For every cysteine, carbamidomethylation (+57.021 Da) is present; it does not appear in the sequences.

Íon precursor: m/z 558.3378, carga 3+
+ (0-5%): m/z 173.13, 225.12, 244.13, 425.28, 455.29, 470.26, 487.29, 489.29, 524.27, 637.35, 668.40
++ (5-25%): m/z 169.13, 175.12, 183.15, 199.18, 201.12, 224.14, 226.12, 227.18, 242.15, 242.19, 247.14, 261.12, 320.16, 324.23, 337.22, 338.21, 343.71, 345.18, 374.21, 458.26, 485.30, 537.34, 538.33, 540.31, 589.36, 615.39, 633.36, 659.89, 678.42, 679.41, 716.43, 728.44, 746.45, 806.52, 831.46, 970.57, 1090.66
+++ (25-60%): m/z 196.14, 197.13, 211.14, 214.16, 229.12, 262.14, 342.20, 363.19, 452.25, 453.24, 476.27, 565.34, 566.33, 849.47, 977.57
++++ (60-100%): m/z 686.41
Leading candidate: QIIDLIKYPIITDK (confidence 0.99)
Molecular formula: C79H133N17O22
Calculated mass: 1671.9811 Da
Intensity explained: 81%
Bonds covered: 10 of 13
Order taken from the database: Q1-I2, D4-L5, D13-K14
Identified fragments: 686.41: y6 | 476.27: y4 | 363.19: y3 | 849.47: y7 | 565.34: b5-H2O | 452.25: b4-H2O | 453.24: b4-NH3 | 229.12: internal-ID | 214.16: a2 | 342.20: internal-IID | 977.57: y8 | 262.14: y2 | 211.14: internal-PI | 183.15: internal-PI-CO | 678.42: b6-H2O | 201.12: internal-ID-CO | 589.36: y5 | 224.14: b2-H2O | 343.71: y6++ | 324.23: internal-PII | 199.18: internal-II-CO | 242.19: internal-IK | 970.57: b8-NH3 | 831.46: y7-H2O | 242.15: b2 | 338.21: b3-NH3 | 337.22: b3-H2O | 659.89: y11++ | 458.26: y4-H2O | 806.52: b7-H2O | 716.43: y12++ | 374.21: internal-YPI | 1090.66: y9 | 485.30: b8-H2O++ | 227.18: internal-II | 345.18: y3-H2O | 261.12: internal-YP | 487.29: internal-YPII | 455.29: internal-IIDL | 425.28: internal-PIIT | 244.13: y2-H2O | 225.12: b2-NH3 | 489.29: y8++ | 668.40: y6-H2O

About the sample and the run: Digest: trypsin. Instrument | Q Exactive.